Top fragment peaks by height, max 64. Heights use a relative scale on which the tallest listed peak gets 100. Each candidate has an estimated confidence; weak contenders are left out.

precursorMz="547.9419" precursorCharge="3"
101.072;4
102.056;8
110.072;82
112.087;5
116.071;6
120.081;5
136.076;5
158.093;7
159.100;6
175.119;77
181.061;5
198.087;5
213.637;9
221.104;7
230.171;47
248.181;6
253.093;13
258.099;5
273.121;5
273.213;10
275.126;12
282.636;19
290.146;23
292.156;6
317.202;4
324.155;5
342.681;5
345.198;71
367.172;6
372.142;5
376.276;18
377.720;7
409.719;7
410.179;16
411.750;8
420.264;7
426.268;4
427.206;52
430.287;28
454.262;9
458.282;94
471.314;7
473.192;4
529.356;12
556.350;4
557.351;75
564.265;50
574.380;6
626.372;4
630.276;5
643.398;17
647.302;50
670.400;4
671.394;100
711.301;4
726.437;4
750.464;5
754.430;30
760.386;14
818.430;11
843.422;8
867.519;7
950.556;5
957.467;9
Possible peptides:
1) [TMT6plex]-DIVNM[Oxidation]LM[Oxidation]HHDR [confident, 99%]
Modifications: a TMT 6/10/11-plex tag on the N-terminus, oxidation on M5 and oxidation on M7; Mass error: +4.4 ppm; Share of listed intensity explained: 80%; Bonds covered: 10 of 10; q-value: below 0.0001
What each peak is:
101.072;4 = n/a
102.056;8 = n/a
110.072;82 = imm(H)
112.087;5 = imm(R-17)
116.071;6 = n/a
120.081;5 = n/a
136.076;5 = n/a
158.093;7 = y(1)-17
159.100;6 = n/a
175.119;77 = y(1)
181.061;5 = n/a
198.087;5 = n/a
213.637;9 = n/a
221.104;7 = n/a
230.171;47 = whole tag
248.181;6 = n/a
253.093;13 = internal HD
258.099;5 = n/a
273.121;5 = y(2)-17
273.213;10 = n/a
275.126;12 = internal HH
282.636;19 = y(4)(2+)
290.146;23 = y(2)
292.156;6 = n/a
317.202;4 = a(1)
324.155;5 = n/a
342.681;5 = n/a
345.198;71 = b(1)
367.172;6 = n/a
372.142;5 = n/a
376.276;18 = n/a
377.720;7 = n/a
409.719;7 = n/a
410.179;16 = y(3)-17
411.750;8 = n/a
420.264;7 = n/a
426.268;4 = n/a
427.206;52 = y(3)
430.287;28 = a(2)
454.262;9 = n/a
458.282;94 = b(2)
471.314;7 = n/a
473.192;4 = n/a
529.356;12 = a(3)
556.350;4 = n/a
557.351;75 = b(3)
564.265;50 = y(4)
574.380;6 = n/a
626.372;4 = n/a
630.276;5 = n/a
643.398;17 = a(4)
647.302;50 = y(5)-64
670.400;4 = n/a
671.394;100 = b(4)
711.301;4 = y(5)
726.437;4 = n/a
750.464;5 = n/a
754.430;30 = b(5)-64
760.386;14 = y(6)-64
818.430;11 = b(5)
843.422;8 = n/a
867.519;7 = b(6)-64
950.556;5 = n/a
957.467;9 = n/a

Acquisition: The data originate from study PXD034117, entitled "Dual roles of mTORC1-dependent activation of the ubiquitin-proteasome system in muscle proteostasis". The sample comes from Mus musculus. Sample details: material: skeletal muscle. Protein cleavage by trypsin. Measured on Q Exactive HF.